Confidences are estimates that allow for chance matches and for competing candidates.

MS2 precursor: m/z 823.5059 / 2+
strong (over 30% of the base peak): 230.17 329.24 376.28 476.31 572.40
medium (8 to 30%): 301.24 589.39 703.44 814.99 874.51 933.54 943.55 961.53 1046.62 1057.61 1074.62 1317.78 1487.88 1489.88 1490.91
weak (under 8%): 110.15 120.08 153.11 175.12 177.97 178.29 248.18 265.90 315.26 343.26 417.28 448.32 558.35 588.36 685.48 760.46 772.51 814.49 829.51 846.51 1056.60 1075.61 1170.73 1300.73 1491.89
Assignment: [TMT6plex]-VFLNGNSLPVK[TMT6plex] (prob. 99%)
PTMs: a TMT 6/10/11-plex tag on the N-terminus and a TMT 6/10/11-plex tag on K11 | Calculated monoisotopic mass: 1644.9969 Da | Backbone bonds with an ion: 9 of 10 | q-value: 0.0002 | Protein: DNA topoisomerase 2-alpha (Top2a, Q01320) | Protein positions: 254-264 | Species: Mus musculus
Marked peaks: 572.40 y3; 230.17 tag ion; 376.28 y1; 329.24 b1; 476.31 b2; 301.24 a1; 961.53 b7; 1074.62 b8; 1057.61 y8; 814.99 p-NH3²⁺; 589.39 b3; 874.51 b6; 1046.62 a8; 1317.78 y10; 933.54 a7; 703.44 b4; 685.48 y4; 1056.60 b8-H2O; 760.46 b5; 448.32 a2; 772.51 y5; 814.49 p-H2O²⁺; 846.51 a6; 1300.73 y10-NH3; 120.08 imm F

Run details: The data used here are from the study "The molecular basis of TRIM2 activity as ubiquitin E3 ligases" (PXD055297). The study covers Homo sapiens and Mus musculus. Recorded for this sample: method: TMT isobaric labelling, high pH reversed-phase fractionation, nanoLC-MS/MS DDA; fraction: fraction 7. Enzyme: trypsin. Tandem mass spectra were obtained by HCD.